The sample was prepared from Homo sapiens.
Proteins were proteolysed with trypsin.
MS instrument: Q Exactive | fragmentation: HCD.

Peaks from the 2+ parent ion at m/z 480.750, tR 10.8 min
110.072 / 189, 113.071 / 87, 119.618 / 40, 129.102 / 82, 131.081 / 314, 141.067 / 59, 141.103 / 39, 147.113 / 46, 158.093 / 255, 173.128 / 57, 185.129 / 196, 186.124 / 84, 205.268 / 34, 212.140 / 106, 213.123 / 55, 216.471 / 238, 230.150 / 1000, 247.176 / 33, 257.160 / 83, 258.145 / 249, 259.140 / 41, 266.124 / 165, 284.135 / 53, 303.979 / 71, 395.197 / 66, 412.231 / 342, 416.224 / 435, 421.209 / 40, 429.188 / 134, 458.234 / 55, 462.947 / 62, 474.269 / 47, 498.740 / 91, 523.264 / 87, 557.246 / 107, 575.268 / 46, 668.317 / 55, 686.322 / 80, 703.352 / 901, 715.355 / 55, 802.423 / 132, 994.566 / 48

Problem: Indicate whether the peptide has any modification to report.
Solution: Yes. What should be reported: carbamidomethylation on the N-terminus.

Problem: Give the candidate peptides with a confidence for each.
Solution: (cam)-TVYQHQK (prob. 85%)

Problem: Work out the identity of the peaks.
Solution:
110.072 immonium H
129.102 y1-H2O
131.081 a1
147.113 y1
230.150 a2
257.160 y2-H2O
258.145 b2
266.124 int(QH)
412.231 y3
421.209 b3
429.188 int(YQH)
523.264 y4-NH3
557.246 int(YQHQ)
668.317 b5-H2O
686.322 b5
703.352 y5
802.423 y6

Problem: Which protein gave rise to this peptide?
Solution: Alpha-S2-casein (CSN1S2, P02663, Bos taurus), residues 197 to 203.

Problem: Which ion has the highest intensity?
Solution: The peak at m/z 230.150 is the ion a2, which here means the first 2 residues (TV), charge 1+, minus CO.

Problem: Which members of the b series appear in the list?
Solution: b2, b3 and b5.

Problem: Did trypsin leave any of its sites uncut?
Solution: None were missed.